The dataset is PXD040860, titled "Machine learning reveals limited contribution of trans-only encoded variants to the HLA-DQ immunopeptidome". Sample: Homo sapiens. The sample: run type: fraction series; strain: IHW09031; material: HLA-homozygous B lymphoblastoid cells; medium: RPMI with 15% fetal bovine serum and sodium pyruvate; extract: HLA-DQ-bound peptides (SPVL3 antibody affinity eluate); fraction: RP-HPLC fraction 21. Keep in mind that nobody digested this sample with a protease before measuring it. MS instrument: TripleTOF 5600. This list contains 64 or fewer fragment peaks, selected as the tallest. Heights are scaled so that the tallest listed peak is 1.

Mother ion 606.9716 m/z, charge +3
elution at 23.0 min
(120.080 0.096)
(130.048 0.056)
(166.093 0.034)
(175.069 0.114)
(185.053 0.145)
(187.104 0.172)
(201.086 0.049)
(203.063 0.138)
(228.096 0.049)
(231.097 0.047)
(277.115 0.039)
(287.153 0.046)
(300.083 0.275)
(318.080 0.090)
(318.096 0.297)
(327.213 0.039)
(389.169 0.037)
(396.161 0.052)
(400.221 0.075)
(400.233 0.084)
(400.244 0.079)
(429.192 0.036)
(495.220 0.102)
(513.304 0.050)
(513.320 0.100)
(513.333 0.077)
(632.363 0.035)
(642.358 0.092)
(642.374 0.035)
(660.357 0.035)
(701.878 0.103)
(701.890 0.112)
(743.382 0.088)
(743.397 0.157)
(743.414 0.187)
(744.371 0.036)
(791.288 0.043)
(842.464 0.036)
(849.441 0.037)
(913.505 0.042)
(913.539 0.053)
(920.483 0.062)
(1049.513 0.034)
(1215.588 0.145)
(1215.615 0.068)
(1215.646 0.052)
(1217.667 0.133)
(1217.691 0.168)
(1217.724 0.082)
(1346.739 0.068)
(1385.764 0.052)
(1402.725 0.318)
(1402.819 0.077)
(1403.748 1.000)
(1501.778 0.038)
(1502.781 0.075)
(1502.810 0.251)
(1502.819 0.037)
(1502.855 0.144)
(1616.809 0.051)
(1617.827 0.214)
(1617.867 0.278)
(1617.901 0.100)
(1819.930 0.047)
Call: DSDVGEFRAVTELGRPA
Match probability: 0.99
Modifications: none | Elemental formula: C77H123N23O28 | Mass error: +1.2 ppm | Intensity explained: 34% | Taxon: Homo sapiens | Observed mass: 1817.893 Da | Order not shown by the fragments: D1-S2, G5-R8, G14-R15, P16-A17
Peak annotations:
(120.080 0.096) <Imm-F>
(130.048 0.056) <unknown>
(166.093 0.034) <unknown>
(175.069 0.114) <a2>
(185.053 0.145) <b2-H2O>
(187.104 0.172) <y2>
(201.086 0.049) <unknown>
(203.063 0.138) <b2>
(228.096 0.049) <unknown>
(231.097 0.047) <unknown>
(277.115 0.039) <unknown>
(287.153 0.046) <unknown>
(300.083 0.275) <b3-H2O>
(318.080 0.090) <unknown>
(318.096 0.297) <b3>
(327.213 0.039) <int. RAV>
(389.169 0.037) <unknown>
(396.161 0.052) <unknown>
(400.221 0.075) <unknown>
(400.233 0.084) <y4>
(400.244 0.079) <unknown>
(429.192 0.036) <unknown>
(495.220 0.102) <unknown>
(513.304 0.050) <unknown>
(513.320 0.100) <y5>
(513.333 0.077) <unknown>
(632.363 0.035) <unknown>
(642.358 0.092) <y6>
(642.374 0.035) <unknown>
(660.357 0.035) <unknown>
(701.878 0.103) <y13(2+)>
(701.890 0.112) <unknown>
(743.382 0.088) <unknown>
(743.397 0.157) <y7>
(743.414 0.187) <unknown>
(744.371 0.036) <unknown>
(791.288 0.043) <unknown>
(842.464 0.036) <y8>
(849.441 0.037) <unknown>
(913.505 0.042) <y9>
(913.539 0.053) <unknown>
(920.483 0.062) <unknown>
(1049.513 0.034) <unknown>
(1215.588 0.145) <unknown>
(1215.615 0.068) <unknown>
(1215.646 0.052) <unknown>
(1217.667 0.133) <unknown>
(1217.691 0.168) <unknown>
(1217.724 0.082) <unknown>
(1346.739 0.068) <unknown>
(1385.764 0.052) <y13-NH3>
(1402.725 0.318) <y13>
(1402.819 0.077) <unknown>
(1403.748 1.000) <unknown>
(1501.778 0.038) <y14>
(1502.781 0.075) <unknown>
(1502.810 0.251) <unknown>
(1502.819 0.037) <unknown>
(1502.855 0.144) <unknown>
(1616.809 0.051) <y15>
(1617.827 0.214) <unknown>
(1617.867 0.278) <unknown>
(1617.901 0.100) <unknown>
(1819.930 0.047) <unknown>